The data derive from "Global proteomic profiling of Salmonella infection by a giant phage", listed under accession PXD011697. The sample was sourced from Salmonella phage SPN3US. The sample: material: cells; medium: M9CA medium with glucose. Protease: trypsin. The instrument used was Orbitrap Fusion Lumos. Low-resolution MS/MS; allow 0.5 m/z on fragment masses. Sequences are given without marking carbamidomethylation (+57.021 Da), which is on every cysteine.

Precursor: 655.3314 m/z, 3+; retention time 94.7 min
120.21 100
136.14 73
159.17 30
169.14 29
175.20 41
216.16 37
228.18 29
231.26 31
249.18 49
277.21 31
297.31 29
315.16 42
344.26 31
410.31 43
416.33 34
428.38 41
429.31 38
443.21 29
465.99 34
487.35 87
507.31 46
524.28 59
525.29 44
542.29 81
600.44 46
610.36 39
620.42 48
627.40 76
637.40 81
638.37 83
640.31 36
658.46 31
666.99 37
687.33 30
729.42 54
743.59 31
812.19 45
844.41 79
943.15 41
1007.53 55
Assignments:
| m/z | ion |
|---|---|
| 136.14 | imm. Y |
| 175.20 | y1 |
| 216.16 | b2 |
| 416.33 | y3 |
| 487.35 | y4 |
| 600.44 | y5 |
| 640.31 | b6-H2O |
| 658.46 | b6 |
| 729.42 | y6 |
| 844.41 | y7 |
| 1007.53 | y8 |
Peptide: NTITDLPAMYDELAQIR
Confidence in the match: 99%
PTMs: none | Calculated mass: 1962.9721 Da | Precursor error: +0.1 ppm | Explained intensity: 30% | Bonds covered: 9 of 16 | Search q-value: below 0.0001 | Residues the ladder does not order: N1-T2, I3-L6, P7-M9, Q15-I16